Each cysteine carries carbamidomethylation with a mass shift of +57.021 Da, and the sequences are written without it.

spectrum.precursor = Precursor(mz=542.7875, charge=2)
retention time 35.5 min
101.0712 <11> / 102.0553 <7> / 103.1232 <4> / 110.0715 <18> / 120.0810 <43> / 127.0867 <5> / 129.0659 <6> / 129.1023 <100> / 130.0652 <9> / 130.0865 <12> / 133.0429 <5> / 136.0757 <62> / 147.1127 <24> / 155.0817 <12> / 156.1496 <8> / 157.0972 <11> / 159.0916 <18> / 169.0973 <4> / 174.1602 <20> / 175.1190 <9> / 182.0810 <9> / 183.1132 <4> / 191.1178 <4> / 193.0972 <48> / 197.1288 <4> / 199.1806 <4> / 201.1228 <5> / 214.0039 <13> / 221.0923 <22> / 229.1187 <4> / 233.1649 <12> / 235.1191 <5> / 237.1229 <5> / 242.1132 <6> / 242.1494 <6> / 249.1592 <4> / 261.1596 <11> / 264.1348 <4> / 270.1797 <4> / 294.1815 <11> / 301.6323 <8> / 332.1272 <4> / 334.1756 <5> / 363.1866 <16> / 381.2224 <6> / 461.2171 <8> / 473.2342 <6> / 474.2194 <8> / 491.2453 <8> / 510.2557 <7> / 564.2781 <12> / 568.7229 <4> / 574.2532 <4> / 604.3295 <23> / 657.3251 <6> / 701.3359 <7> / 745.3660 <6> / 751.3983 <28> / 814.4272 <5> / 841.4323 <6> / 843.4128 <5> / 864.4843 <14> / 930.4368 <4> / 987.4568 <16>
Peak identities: 101.0712 -> Q immonium | 120.0810 -> F immonium | 129.1023 -> y1-H2O | 130.0865 -> y1-NH3 | 136.0757 -> Y immonium | 147.1127 -> y1 | 193.0972 -> a2 | 221.0923 -> b2 | 233.1649 -> internal LF-CO | 237.1229 -> y4-H2O^2+ | 242.1494 -> internal IQ | 261.1596 -> internal LF | 334.1756 -> b3 | 363.1866 -> y3 | 473.2342 -> y4-H2O | 474.2194 -> y4-NH3 | 491.2453 -> y4 | 604.3295 -> y5 | 751.3983 -> y6 | 864.4843 -> y7
Suggested sequence: GYLFIQTDK
Assignment confidence: 0.40
Also possible: GYIFLQTDK [0.40]; GYIFIQTDK [0.15]
I/L variants: identical fragment masses.
Observed mass: 1083.560 Da

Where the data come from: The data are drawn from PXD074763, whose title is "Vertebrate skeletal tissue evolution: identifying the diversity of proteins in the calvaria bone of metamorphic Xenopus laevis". The sample was obtained from Xenopus laevis. Experimental condition: material: calvaria bone (frontoparietal); time: stage NF60 (metamorphic tadpole). The digest was prepared with trypsin. Mass spectrometer Q Exactive HF-X, fragmentation HCD.